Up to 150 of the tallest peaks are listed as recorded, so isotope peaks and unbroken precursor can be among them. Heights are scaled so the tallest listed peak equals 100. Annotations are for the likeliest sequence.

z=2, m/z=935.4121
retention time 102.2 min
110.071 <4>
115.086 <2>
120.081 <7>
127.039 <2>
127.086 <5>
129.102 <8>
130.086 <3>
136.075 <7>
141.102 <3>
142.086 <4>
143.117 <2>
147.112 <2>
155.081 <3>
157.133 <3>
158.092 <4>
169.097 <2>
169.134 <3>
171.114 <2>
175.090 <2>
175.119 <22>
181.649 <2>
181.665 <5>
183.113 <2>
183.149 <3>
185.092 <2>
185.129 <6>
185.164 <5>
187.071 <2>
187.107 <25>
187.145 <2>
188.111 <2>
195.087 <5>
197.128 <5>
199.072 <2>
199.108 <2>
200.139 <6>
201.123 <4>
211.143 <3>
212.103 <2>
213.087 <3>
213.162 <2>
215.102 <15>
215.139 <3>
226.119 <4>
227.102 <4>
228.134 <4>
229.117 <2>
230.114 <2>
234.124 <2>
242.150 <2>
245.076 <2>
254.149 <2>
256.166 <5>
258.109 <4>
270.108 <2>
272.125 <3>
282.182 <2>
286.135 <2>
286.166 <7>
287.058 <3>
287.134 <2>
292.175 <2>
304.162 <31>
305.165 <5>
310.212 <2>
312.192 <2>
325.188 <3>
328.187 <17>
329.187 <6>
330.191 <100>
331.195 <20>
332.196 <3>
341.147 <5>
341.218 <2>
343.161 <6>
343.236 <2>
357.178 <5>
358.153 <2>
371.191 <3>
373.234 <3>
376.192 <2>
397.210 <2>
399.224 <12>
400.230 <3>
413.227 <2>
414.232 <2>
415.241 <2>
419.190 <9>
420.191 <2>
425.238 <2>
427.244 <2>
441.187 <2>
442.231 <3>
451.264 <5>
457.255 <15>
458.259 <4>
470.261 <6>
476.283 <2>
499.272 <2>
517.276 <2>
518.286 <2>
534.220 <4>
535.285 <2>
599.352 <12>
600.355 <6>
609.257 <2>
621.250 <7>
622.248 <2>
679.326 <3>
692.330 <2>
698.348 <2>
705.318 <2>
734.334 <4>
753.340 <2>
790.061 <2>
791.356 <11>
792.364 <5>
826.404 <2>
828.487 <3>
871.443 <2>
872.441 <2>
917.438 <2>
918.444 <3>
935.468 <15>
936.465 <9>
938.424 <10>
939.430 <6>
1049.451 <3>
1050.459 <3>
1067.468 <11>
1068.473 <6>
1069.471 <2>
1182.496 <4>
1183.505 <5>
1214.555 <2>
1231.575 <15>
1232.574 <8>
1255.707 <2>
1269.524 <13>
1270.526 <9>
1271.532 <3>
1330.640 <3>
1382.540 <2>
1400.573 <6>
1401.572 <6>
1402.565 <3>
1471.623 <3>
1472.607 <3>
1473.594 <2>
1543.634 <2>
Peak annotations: y1 +R 175.12 | y2 +E 304.16 | y3 +D 419.19 | y4 +D 534.22 | y5 +S 621.25 | y6 +L 734.33 | y7 +G 791.36 | y8 +F 938.42 | y9 +E 1067.47 | y10 +D 1182.50 | y11 +S 1269.52 | y12 +M 1400.57 | y13 +A 1471.62 | b2 +DV 215.10 | b3 +I 328.19 | b4 +A 399.22 | b5 +A 470.26 | y1-NH3 158.09 | y2-NH3 287.13 | y9-H2O 1049.45 | b12-H2O 1231.58 | a2 187.11 | int(IAA) 256.17 | Imm-F 120.08 | a2 isotope 188.11 | y2 isotope 305.17 | b4 isotope 400.23 | y3 isotope 420.19 | y5 isotope 622.25 | y7 isotope 792.36 | y8 isotope 939.43 | y9-H2O isotope 1050.46 | y9 isotope 1068.47 | y9 2nd isotope 1069.47 | y10 isotope 1183.51 | b12-H2O isotope 1232.57 | y11 isotope 1270.53 | y11 2nd isotope 1271.53 | y12 isotope 1401.57 | y12 2nd isotope 1402.57
Top hit: DVIAAMSDEFGLSDDER
Certainty: 99%
Modified residues: none | Calculated mass: 1868.8098 Da | Cleavages seen: 15 of 16 | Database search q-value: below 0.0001 | Protein match: Probable restriction system protein Mrr (mrr, I6Y9K2) | Organism: Mycobacterium tuberculosis | Residues whose order the peaks leave open: D1-V2

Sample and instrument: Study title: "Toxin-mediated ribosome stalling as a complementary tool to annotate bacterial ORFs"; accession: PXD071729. In terms of species, the sample is from Mycobacterium tuberculosis H37Rv. Digest: trypsin. The measurements were made on Orbitrap Eclipse.